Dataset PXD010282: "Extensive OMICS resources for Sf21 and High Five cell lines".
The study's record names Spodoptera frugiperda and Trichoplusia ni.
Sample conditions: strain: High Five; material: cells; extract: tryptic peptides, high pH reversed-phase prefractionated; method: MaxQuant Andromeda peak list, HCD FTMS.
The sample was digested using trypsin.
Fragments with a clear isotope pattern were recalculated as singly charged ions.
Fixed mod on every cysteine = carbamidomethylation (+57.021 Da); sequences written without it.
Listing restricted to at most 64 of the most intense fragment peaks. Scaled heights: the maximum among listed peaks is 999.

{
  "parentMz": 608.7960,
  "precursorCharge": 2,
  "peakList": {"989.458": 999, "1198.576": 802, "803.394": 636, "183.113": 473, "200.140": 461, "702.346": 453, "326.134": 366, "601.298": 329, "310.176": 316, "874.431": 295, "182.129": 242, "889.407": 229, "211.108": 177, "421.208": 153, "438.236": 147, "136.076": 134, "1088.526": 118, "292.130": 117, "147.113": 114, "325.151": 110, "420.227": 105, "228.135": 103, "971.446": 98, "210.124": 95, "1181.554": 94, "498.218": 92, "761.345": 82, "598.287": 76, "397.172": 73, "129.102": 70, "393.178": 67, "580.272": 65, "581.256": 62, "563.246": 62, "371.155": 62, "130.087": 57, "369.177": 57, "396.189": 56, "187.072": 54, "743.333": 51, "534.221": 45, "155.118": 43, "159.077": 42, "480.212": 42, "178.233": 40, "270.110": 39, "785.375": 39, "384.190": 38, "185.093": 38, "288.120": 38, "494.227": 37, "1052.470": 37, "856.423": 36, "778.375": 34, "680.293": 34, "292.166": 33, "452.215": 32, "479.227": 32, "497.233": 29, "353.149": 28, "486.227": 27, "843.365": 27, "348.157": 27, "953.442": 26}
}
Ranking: {"QVDATTYQYK": "99%"}
Theoretical neutral mass: 1215.5772 Da | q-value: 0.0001 | Observed mass: 1215.577 Da | Order taken from the database: none
What each peak is: 129.10 (y1-18), 130.09 (y1-17), 136.08 (immonium Y), 147.11 (y1), 159.08 (internal DA-28), 187.07 (internal DA), 200.14 (a2), 210.12 (b2-18), 211.11 (b2-17), 228.14 (b2), 270.11 (internal DAT-18), 288.12 (internal DAT), 292.13 (internal YQ), 292.17 (y2-18), 310.18 (y2), 325.15 (b3-18), 326.13 (b3-17), 393.18 (internal TYQ), 396.19 (b4-18), 397.17 (b4-17), 420.23 (y3-18), 421.21 (y3-17), 438.24 (y3), 486.23 (y8-18^2+), 494.23 (internal TTYQ), 497.23 (b5-18), 498.22 (b5-17), 598.29 (b6-18), 601.30 (y4), 702.35 (y5), 761.35 (b7-18), 803.39 (y6), 856.42 (y7-18), 874.43 (y7), 889.41 (b8-18), 971.45 (y8-18), 989.46 (y8), 1052.47 (b9-18), 1088.53 (y9)